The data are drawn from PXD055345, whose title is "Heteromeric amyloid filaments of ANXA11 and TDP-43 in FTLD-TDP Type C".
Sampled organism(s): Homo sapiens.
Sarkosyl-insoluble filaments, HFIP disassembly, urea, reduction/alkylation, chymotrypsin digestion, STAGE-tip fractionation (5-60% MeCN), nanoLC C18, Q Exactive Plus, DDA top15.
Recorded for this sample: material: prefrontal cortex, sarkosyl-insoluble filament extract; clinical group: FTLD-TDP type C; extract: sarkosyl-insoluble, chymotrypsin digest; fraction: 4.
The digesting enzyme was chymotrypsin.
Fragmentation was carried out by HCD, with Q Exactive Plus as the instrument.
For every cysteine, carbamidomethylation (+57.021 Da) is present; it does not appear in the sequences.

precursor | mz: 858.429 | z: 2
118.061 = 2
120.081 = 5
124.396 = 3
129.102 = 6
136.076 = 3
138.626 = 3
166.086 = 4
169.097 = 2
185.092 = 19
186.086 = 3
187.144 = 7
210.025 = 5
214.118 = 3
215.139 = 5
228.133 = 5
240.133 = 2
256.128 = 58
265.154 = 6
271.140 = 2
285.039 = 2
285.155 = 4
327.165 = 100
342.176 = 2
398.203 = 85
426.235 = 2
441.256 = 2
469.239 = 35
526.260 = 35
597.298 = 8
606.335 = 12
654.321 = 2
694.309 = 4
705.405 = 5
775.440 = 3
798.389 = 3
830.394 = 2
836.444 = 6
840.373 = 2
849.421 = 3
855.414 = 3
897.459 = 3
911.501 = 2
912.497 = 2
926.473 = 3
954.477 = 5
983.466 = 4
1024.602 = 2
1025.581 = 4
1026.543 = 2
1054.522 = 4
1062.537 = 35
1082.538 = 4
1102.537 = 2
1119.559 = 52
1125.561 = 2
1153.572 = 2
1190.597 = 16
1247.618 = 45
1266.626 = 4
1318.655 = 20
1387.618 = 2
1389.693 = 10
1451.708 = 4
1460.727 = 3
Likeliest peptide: [+42.0106]-AAAAAAGAGPEMVRGQVF
How sure: almost certain, 99%
Other possibilities: -
PTMs: acetylation on the N-terminus; Backbone bonds with an ion: 14 of 17; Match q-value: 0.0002
Fragment assignments:
166.086	y1
265.154	y2
606.335	y5
705.405	y6
836.444	y7
1062.537	y9
1119.559	y10
1190.597	y11
1247.618	y12
1318.655	y13
1389.693	y14
1460.727	y15
185.092	b2
256.128	b3
327.165	b4
398.203	b5
469.239	b6
526.260	b7
597.298	b8
654.321	b9
1266.626	b14
1451.708	b16
1102.537	y10-NH3
228.133	a3
849.421	prec-H2O 2+
186.086	internal GQ
214.118	internal AAA
271.140	internal AAAG
285.155	internal GQV
441.256	internal VRGQ
120.081	F immonium